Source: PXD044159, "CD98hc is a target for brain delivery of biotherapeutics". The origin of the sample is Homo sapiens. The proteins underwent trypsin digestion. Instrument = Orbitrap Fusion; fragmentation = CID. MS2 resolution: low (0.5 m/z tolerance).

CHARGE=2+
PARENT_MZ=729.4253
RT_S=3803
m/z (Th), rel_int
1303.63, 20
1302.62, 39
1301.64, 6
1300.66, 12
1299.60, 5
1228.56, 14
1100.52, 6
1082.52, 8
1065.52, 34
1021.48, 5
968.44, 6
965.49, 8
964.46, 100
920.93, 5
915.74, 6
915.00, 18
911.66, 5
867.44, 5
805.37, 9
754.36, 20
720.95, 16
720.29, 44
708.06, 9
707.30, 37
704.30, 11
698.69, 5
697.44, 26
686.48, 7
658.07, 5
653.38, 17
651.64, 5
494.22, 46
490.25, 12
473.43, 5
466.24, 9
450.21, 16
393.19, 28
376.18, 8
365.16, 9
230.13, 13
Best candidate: (+229.16)-YTPLTYNK(+229.16)
Confidence: 99%
Molecular formula: C63[13C]8H110N12[15N]2O18; Theoretical neutral mass: 1456.8332 Da; Precursor mass error: +2.0 ppm; Matched intensity: 58%; Bond coverage: 7 of 7; Protein: Sodium- and chloride-dependent GABA transporter 2 (SLC6A13, Q9NSD5); Order not fixed by the main ion series: none
Identified fragments: y1+ (376.18), y2+ (490.25), y3+ (653.38), y4+ (754.36), y5+ (867.44), y6+ (964.46), y7+ (1065.52), b1+ (393.19), b2+ (494.22), b4+ (704.30), b5+ (805.37), b6+ (968.44), b7+ (1082.52), b4-H2O+ (686.48), a1+ (365.16), a2+ (466.24), parent-H2O++ (720.29), y6+ isotope (965.49)